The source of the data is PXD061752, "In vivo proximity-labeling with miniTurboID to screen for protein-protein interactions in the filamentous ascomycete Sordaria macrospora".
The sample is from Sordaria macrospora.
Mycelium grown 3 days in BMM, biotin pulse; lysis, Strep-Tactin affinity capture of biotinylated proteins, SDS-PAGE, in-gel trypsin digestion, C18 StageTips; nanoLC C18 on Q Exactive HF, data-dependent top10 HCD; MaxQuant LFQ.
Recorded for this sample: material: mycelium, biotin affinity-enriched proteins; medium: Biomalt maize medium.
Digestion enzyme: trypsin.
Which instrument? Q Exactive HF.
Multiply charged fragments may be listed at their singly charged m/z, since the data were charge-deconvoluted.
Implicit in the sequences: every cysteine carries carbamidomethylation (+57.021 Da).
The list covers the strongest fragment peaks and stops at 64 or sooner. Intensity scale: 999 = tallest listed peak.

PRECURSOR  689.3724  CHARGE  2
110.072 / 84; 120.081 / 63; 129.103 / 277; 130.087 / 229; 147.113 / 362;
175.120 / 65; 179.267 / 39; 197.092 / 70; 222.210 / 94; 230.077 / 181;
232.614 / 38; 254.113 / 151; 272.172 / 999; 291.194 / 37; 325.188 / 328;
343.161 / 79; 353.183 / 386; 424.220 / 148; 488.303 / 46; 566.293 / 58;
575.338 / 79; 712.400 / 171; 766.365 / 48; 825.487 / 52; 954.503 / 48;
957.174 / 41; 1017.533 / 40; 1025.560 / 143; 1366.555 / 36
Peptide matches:
1. VN[Ammonia-loss]GVAELHSDLIK (confidence 0.75)
2. another sequence or form (confidence 0.25)
Precursor neutral mass: 1376.730 Da
Identified fragments: 110.072 (immonium H) | 129.103 (y1-18) | 130.087 (y1-17) | 147.113 (y1) | 197.092 (b2) | 254.113 (b3) | 325.188 (a4) | 353.183 (b4) | 424.220 (b5) | 488.303 (y4) | 575.338 (y5) | 712.400 (y6) | 825.487 (y7) | 1025.560 (y9)